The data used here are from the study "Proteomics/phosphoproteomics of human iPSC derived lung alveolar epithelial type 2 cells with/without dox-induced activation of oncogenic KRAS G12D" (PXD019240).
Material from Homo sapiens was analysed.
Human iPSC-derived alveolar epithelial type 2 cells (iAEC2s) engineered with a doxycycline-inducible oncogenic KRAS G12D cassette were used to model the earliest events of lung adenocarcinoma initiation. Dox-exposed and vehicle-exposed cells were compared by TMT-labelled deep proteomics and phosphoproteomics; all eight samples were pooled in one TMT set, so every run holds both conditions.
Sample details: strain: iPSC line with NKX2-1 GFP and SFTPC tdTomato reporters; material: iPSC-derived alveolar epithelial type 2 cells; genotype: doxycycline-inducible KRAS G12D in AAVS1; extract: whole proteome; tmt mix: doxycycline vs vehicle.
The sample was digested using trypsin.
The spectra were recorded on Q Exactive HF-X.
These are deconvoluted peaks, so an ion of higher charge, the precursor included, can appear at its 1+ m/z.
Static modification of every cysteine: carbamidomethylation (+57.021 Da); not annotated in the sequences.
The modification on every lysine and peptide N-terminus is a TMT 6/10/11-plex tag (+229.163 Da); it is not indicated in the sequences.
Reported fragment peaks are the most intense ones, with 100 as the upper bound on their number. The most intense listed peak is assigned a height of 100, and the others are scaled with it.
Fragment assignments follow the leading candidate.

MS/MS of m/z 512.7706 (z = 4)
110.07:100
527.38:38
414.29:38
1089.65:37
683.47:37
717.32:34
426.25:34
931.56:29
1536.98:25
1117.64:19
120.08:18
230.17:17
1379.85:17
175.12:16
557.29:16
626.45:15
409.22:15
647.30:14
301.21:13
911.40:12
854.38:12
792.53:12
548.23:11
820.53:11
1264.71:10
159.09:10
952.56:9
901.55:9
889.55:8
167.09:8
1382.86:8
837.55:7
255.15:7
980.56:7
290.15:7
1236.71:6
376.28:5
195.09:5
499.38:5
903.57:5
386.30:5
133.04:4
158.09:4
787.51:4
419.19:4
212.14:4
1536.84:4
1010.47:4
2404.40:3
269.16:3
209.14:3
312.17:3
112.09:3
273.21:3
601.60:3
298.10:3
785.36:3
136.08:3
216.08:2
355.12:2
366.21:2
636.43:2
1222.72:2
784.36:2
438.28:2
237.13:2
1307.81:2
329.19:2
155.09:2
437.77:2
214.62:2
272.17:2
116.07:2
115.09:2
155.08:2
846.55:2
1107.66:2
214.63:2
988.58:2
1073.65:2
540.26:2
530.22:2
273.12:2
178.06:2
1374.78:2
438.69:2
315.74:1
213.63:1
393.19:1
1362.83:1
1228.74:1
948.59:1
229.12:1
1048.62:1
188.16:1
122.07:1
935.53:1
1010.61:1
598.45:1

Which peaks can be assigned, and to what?
- y1, 175.12
- y2, 290.15
- y3, 419.19
- y4, 548.23
- y5, 647.30
- y6, 784.36
- b3, 787.51
- b4^2+, 437.77
- b5, 931.56
- b6, 1117.64
- b7, 1264.71
- y1-NH3, 158.09
- y2-NH3, 273.12
- y4-H2O, 530.22
- a5, 903.57
- a6, 1089.65
- a7, 1236.71
- H immonium, 110.07
- R-NH3 immonium, 112.09
- F immonium, 120.08
- W immonium, 159.09
- intact tag, 230.17
- b4^2+ M+1, 438.28

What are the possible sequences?
KAESGWFHVEEDR
Assignment confidence: 98%
Other candidates: -